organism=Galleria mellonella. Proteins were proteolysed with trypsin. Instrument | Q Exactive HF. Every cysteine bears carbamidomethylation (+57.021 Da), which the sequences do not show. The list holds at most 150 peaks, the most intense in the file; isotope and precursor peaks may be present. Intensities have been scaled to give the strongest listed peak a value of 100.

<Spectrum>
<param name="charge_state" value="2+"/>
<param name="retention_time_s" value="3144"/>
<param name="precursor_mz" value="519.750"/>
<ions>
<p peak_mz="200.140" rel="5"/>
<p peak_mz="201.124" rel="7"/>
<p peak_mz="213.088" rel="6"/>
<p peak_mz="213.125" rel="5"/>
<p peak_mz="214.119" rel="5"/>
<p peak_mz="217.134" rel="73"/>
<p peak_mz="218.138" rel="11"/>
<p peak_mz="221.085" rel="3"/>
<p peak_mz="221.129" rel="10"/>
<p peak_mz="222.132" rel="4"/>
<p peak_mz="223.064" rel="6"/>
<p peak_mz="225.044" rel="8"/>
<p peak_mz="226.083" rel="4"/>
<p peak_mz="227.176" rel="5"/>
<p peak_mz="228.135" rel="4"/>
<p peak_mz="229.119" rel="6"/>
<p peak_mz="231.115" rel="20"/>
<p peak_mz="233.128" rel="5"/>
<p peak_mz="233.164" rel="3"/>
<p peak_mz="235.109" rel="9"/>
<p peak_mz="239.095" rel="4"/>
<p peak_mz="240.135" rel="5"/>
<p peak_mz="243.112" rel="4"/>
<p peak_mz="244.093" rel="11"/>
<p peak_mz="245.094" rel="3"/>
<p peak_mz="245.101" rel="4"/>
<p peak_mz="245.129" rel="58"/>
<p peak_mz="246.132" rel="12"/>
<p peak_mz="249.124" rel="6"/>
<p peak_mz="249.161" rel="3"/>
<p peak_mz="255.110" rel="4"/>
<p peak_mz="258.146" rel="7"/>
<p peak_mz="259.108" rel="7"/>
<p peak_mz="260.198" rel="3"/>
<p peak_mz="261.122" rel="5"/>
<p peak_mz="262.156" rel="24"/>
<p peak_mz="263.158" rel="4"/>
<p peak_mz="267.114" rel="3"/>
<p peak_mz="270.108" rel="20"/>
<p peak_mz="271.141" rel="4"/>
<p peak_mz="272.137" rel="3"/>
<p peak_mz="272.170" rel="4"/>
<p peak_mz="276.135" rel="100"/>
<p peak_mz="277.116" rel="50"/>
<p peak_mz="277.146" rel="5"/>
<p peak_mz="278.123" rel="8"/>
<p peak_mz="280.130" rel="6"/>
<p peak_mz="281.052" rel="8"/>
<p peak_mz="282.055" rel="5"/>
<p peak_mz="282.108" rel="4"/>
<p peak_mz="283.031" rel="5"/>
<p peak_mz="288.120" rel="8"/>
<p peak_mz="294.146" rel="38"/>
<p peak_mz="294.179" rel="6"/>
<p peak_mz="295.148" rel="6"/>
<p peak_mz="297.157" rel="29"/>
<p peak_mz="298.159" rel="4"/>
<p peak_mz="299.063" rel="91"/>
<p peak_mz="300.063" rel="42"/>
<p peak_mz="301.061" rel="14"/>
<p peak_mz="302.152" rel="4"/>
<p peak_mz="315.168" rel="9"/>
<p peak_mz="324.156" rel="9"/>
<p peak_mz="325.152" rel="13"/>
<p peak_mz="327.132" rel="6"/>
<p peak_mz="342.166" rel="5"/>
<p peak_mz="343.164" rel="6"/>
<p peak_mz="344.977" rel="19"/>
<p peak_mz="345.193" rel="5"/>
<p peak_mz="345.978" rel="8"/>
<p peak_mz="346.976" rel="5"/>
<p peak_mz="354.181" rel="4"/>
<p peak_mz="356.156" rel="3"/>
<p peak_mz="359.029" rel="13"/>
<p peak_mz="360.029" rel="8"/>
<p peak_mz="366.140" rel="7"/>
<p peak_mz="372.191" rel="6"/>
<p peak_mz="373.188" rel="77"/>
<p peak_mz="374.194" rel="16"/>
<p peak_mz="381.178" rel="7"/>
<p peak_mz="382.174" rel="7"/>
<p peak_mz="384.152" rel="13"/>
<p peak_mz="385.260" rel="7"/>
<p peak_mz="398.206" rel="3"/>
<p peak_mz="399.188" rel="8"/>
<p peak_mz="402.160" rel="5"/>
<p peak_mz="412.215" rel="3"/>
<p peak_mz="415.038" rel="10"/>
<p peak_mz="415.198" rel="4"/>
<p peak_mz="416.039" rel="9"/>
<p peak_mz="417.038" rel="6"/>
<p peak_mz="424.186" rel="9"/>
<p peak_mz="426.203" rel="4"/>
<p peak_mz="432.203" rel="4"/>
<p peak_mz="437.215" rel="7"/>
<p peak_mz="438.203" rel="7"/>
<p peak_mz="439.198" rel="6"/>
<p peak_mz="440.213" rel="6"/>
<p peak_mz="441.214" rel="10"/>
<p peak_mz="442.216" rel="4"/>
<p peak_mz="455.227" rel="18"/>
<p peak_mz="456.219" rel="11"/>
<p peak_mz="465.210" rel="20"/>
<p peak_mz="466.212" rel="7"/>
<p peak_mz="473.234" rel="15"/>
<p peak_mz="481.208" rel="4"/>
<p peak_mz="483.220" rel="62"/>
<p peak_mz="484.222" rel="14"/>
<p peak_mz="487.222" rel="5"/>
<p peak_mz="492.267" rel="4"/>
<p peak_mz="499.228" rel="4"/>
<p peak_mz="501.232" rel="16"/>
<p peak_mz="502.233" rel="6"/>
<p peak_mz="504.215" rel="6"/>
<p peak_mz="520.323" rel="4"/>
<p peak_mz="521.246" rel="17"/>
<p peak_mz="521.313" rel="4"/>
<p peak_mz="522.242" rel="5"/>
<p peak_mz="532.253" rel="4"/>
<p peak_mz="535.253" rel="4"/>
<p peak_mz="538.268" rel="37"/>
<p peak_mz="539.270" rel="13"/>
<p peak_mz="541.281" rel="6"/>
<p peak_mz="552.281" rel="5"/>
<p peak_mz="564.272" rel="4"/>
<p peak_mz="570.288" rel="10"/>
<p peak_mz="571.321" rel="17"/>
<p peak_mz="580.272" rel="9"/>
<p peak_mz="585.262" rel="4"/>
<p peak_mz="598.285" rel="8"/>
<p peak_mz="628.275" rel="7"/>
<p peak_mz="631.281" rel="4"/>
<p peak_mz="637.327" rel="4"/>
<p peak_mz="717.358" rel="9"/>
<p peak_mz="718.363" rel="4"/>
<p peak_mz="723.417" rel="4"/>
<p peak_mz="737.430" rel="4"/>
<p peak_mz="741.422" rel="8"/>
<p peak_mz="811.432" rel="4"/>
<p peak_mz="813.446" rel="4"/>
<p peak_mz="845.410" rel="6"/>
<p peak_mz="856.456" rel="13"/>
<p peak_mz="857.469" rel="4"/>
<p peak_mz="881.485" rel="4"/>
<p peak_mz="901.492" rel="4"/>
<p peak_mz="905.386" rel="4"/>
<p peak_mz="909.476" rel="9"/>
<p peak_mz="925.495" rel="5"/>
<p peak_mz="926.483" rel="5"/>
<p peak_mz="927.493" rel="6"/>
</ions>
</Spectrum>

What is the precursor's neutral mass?
(m/z − 1.00728) × 2 = 1037.485 Da.

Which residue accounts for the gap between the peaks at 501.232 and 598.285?
The spacing comes out at 97.053. That corresponds to proline (P), residue mass 97.053.

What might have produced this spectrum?
  GTEGGVPFQF: confident, 99%

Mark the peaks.
276.135 = y2-H2O, 373.188 = internal PFQ, 483.220 = b6-H2O, 277.116 = y2-NH3, 294.146 = y2, 538.268 = y4, 270.108 = b3-H2O, 374.194 = internal PFQ 13C, 501.232 = b6, 473.234 = a6, 484.222 = b6-H2O 13C, 384.152 = b5-H2O, 539.270 = y4 13C, 244.093 = internal EGG, 570.288 = a7, 441.214 = y3, 580.272 = b7-H2O, 424.186 = y3-NH3, 288.120 = b3, 598.285 = b7, 295.148 = y2 13C, 327.132 = b4-H2O, 343.164 = internal EGGV, 502.233 = b6 13C, 402.160 = b5, 214.119 = internal GGV, 442.216 = y3 13C, 226.083 = internal EGG-H2O, 245.094 = internal EGG 13C